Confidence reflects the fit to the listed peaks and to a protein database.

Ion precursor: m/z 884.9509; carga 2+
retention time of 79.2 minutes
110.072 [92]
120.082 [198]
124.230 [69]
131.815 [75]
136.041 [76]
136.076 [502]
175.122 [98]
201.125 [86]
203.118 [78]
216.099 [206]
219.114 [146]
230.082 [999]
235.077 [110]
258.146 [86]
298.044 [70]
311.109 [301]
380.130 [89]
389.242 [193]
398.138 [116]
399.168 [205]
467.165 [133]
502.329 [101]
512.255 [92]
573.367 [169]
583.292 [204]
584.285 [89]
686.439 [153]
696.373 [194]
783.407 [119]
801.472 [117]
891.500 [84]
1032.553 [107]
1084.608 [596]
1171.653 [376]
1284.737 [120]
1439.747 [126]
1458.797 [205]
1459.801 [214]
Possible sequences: {"YM[Oxidation]SSLSPWDLAILEK": "99%"}
Mods: oxidation on M2
Chemical formula: C81H125N17O25S
Precursor error: +6.7 ppm
Intensity explained: 62%
Backbone bonds with an ion: 10 of 14
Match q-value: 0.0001
Organism: Saccharomyces cerevisiae
Measured neutral mass: 1767.887 Da
Order taken from the database: Y1-M2, P7-W8, L13-K15
Labelled peaks: 136.076 Y immonium, 201.125 int SL, 235.077 int M[Oxidation]S, 258.146 y(2)-H2O, 311.109 b(2), 380.130 b(3)-H2O, 389.242 y(3), 398.138 b(3), 399.168 int PWD, 467.165 b(4)-H2O, 502.329 y(4), 512.255 int PWDL, 573.367 y(5), 583.292 int PWDLA, 686.439 y(6), 696.373 int PWDLAI, 801.472 y(7), 1084.608 y(9), 1171.653 y(10), 1284.737 y(11), 1458.797 y(13), 1459.801 y(13) 13C

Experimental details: organism=Saccharomyces cerevisiae. The sample: material: mitochondria; genotype: wild type; method: Orbitrap Exploris 480, DDA positive mode. Proteolysis: trypsin. Fragmentation used: HCD.